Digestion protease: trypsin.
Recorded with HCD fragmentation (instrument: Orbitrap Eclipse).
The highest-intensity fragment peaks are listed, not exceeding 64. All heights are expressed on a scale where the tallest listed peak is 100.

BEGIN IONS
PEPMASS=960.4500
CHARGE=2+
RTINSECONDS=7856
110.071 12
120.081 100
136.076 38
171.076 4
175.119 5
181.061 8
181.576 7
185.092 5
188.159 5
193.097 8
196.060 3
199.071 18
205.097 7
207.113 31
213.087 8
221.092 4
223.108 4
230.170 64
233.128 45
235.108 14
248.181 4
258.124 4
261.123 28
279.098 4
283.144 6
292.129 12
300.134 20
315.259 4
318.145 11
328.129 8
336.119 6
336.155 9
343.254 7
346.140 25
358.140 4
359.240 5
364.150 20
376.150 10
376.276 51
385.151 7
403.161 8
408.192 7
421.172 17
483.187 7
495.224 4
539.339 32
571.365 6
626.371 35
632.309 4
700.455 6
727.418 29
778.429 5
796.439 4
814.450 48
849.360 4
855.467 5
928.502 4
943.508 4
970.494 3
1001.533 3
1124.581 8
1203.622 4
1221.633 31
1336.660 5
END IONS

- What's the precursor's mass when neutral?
  Neutral mass: 1918.885 Da; formula: (m/z − 1.00728) × 2.

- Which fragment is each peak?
  376.276 is y1, 539.339 is y2, 626.371 is y3, 727.418 is y4, 814.450 is y5, 1124.581 is y7, 1221.633 is y8, 1336.660 is y9, 364.150 is b3, 421.172 is b4, 796.439 is y5-H2O, 943.508 is y6-H2O, 1203.622 is y8-H2O, 199.071 is b2-H2O, 346.140 is b3-H2O, 403.161 is b4-H2O, 336.155 is a3, 185.092 is internal DP-CO, 193.097 is internal GY-CO, 205.097 is internal FG, 207.113 is internal SF-CO, 213.087 is internal DP, 221.092 is internal GY, 233.128 is internal PY-CO, 235.108 is internal SF, 261.123 is internal PY, 279.098 is internal YD, 292.129 is internal SFG, 336.119 is internal GYD, 376.150 is internal YDP, 408.192 is internal PYF, 483.187 is internal FGYD, 495.224 is internal PYFS, 120.081 is imm(F), 136.076 is imm(Y), 230.170 is whole tag

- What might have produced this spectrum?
  (+42.01)-SSFGYDPYFSTSYK(+229.16)
Reliability: near certain

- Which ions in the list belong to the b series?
  b3 and b4.